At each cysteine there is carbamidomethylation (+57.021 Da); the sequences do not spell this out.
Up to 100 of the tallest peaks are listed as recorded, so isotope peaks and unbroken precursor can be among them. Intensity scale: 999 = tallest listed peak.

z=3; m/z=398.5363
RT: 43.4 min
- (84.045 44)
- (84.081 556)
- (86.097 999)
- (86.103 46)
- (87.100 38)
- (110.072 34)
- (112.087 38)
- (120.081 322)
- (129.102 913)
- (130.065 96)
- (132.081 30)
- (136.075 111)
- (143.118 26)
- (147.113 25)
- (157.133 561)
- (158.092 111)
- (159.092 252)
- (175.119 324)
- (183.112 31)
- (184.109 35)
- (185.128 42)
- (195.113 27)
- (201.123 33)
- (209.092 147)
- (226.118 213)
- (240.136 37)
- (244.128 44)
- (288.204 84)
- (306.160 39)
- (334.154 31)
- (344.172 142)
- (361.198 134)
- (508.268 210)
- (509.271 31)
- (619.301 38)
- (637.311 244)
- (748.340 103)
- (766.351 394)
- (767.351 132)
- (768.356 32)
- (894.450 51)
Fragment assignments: immonium E-H2O (84.045), immonium K-NH3 (84.081), immonium L/I (86.097), immonium L/I isotope (87.100), immonium R-NH3 (112.087), immonium F (120.081), a2 (157.133), y1-NH3 (158.092), immonium W (159.092), y1 (175.119), b2 (185.128), internal-DK (244.128), internal-FW-CO (306.160), internal-FW (334.154), y2-NH3 (344.172), y2 (361.198), y3 (508.268), y3 isotope (509.271), y4-H2O (619.301), y4 (637.311), y5-H2O (748.340), y5 (766.351), y5 isotope (767.351), y5 2nd isotope (768.356), y6 (894.450)
Best hit: ALDKEEFWR (prob. 99%)
Mods: none; Error: -0.5 ppm; Share of listed intensity explained: 72%; Bonds covered: 7 of 8; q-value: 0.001; Precursor neutral mass: 1192.587 Da

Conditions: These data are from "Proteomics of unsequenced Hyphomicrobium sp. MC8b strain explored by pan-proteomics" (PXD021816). Species of origin: Hyphomicrobium sp. MC8b. Sample details: strain: MC8b; material: cells; medium: mineral minimal medium; time: exponential phase; genome: PRJEB40967. Digestion of the proteins employed trypsin. Note that the instrument was Q Exactive HF.